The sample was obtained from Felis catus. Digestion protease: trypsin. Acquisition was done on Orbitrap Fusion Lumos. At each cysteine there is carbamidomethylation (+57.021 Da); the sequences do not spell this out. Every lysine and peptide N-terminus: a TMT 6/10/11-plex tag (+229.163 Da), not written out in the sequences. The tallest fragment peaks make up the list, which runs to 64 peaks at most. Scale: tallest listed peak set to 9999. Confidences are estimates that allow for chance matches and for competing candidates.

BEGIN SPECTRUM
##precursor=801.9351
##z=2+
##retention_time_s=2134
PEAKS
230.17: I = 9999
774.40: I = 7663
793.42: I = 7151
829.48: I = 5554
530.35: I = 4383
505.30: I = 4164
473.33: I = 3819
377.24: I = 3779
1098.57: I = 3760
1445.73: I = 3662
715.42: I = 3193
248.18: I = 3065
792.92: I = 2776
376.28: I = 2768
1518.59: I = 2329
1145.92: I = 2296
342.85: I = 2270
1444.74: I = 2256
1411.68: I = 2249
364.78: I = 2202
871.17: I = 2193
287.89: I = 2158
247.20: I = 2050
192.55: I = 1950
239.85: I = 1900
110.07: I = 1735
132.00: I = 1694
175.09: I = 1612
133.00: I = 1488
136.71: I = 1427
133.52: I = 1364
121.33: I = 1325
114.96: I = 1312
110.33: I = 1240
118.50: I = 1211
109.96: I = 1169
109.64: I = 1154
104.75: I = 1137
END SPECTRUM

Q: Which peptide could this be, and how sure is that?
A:
1. FQGPDNGQGPK, 99%

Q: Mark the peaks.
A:
* 230.17 = whole tag
* 376.28 = y1
* 377.24 = b1
* 473.33 = y2
* 505.30 = b2
* 530.35 = y3
* 715.42 = y5
* 774.40 = b5
* 792.92 = precursor-H2O++
* 793.42 = precursor-NH3++
* 829.48 = y6
* 1098.57 = y9

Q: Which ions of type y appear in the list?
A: y1, y2, y3, y5, y6 and y9.